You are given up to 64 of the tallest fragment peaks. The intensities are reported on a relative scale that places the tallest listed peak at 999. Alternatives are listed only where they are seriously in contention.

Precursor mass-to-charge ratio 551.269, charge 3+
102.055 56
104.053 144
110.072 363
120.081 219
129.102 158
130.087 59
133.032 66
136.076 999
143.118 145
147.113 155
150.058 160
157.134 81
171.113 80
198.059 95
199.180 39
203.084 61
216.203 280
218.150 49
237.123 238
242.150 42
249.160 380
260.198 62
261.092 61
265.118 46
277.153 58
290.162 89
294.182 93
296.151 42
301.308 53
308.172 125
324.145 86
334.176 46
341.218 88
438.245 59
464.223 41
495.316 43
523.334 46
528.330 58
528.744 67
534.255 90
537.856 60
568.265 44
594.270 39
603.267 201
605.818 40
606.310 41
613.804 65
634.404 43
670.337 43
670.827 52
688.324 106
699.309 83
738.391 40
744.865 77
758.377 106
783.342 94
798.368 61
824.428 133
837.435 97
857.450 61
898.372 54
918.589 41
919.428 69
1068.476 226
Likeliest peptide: YLGLHGLDNRAYEM, very strong, 99%
Share of listed intensity explained: 49% | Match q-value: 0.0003 | Protein: A-type potassium channel modulatory protein DPP6 (Dpp6, Q9Z218) | Location: 695-708 | Termini: one end was not made by the enzyme | Residues the ladder does not order: G6-L7, N9-A11, Y12-E13
Peaks accounted for: imm E = 102.055 | imm M = 104.053 | imm H = 110.072 | imm Y = 136.076 | internal LG-CO = 143.118 | y_1+ = 150.058 | internal LG = 171.113 | a_2+ = 249.160 | y_2-H2O+ = 261.092 | b_2+ = 277.153 | internal GLH = 308.172 | b_3+ = 334.176 | y_10-H2O++ = 594.270 | y_10++ = 603.267 | b_11++ = 605.818 | y_12++ = 688.324 | y_13++ = 744.865 | y_6+ = 783.342 | y_7+ = 898.372 | y_9+ = 1068.476

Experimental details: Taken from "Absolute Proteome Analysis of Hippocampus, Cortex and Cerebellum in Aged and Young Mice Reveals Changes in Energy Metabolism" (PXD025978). Biological source: Mus musculus. Recorded for this sample: strain: C57BL/10J; extract: SDS lysate, MED FASP LysC and trypsin digest. enzyme=trypsin. Fragmentation was carried out by HCD, with Q Exactive HF as the instrument.